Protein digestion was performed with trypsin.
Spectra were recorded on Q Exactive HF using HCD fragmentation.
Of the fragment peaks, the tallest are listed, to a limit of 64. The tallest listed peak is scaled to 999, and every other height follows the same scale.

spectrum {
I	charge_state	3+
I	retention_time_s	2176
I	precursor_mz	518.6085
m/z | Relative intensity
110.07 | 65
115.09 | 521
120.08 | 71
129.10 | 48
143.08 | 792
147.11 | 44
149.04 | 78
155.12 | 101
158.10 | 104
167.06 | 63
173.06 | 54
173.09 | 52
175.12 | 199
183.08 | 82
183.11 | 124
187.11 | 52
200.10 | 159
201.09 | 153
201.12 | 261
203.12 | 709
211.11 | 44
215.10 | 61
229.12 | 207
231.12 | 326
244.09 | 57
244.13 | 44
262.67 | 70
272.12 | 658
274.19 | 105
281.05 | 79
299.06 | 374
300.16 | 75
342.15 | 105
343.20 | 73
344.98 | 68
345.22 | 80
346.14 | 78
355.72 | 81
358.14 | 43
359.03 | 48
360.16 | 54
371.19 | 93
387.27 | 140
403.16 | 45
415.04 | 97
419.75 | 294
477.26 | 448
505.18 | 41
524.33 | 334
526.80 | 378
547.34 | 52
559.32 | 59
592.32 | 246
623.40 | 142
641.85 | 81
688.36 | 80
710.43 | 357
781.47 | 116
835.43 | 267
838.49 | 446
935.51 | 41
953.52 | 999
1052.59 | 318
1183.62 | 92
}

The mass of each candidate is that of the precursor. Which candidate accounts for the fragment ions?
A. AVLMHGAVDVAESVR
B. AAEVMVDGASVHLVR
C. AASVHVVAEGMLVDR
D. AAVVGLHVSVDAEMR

Option B. Series b and y, matched ions: 2 for A, 21 for B, 2 for C and 2 for D.

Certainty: almost certain, 99%
Annotation: 953.52 (y9), 143.08 (b2), 203.12 (internal VM-CO), 272.12 (b3), 115.09 (a2), 477.26 (y9++), 838.49 (y8), 526.80 (y10++), 710.43 (y6), 524.33 (y4), 231.12 (internal VM), 1052.59 (y10), 419.75 (y8++), 201.12 (internal EV-CO), 592.32 (y11++), 229.12 (internal EV), 175.12 (y1), 201.09 (internal AE), 623.40 (y5), 387.27 (y3), 781.47 (y7), 342.15 (internal EVM-H2O), 274.19 (y2), 371.19 (b4), 1183.62 (y11), 183.08 (internal AE-H2O), 641.85 (y12++), 355.72 (y6++), 346.14 (internal MVD), 300.16 (internal AEV), 343.20 (a4), 262.67 (y4++), 110.07 (immonium H), 215.10 (internal VD), 244.09 (internal DGA), 173.06 (internal DG), 360.16 (internal EVM), 187.11 (internal SV), 173.09 (internal AE-CO), 403.16 (internal MVDG), 211.11 (internal EV-H2O), 244.13 (a3), 935.51 (y9-H2O)